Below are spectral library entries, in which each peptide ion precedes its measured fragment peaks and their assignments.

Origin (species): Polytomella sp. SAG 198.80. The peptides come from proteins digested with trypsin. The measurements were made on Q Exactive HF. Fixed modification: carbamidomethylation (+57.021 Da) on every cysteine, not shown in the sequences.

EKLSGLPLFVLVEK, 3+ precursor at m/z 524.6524
102.055[0.024] <a1>
120.081[0.316] <Imm-F>
129.102[0.064] <y1-H2O>
136.076[0.042]
147.113[0.038] <y1>
175.118[0.101]
183.149[0.077]
199.181[0.023]
201.123[0.024]
210.661[0.040]
211.144[0.063]
213.160[0.061]
217.134[0.030]
219.150[0.025]
229.118[0.023]
240.134[0.071] <b2-H2O>
247.144[0.057]
249.123[0.018]
255.145[0.025]
258.147[0.104] <b2>
261.161[0.018]
267.151[0.041]
272.171[0.081]
276.156[0.084] <y2>
284.127[0.018]
309.193[0.033]
313.154[0.047]
336.832[0.025]
343.236[0.036] <a3>
349.219[0.028]
352.200[0.148]
354.212[0.027] <b7-H2O++>
360.227[0.108] <int. LFV>
369.224[0.427]
371.228[0.078] <b3>
375.222[0.129] <y3>
401.229[0.046]
457.284[0.086]
472.796[0.077] <y8++>
488.309[0.279] <y4>
497.271[0.085] <b5-H2O>
499.325[0.043]
516.292[0.341]
520.298[0.055]
548.290[0.136]
570.360[0.072] <y5-NH3>
582.358[0.125]
587.375[0.344] <y5>
594.327[0.088]
607.337[0.125]
610.353[0.384] <b6-H2O>
617.320[0.129]
628.364[0.283] <b6>
635.326[0.353]
663.361[0.605]
729.468[0.099]
734.444[0.853] <y6>
754.400[0.293]
782.396[0.335]
792.398[0.124]
847.520[0.280] <y7>
883.443[0.339]
911.441[1.000]
944.570[0.198] <y8>
Conf.: very strong, 99%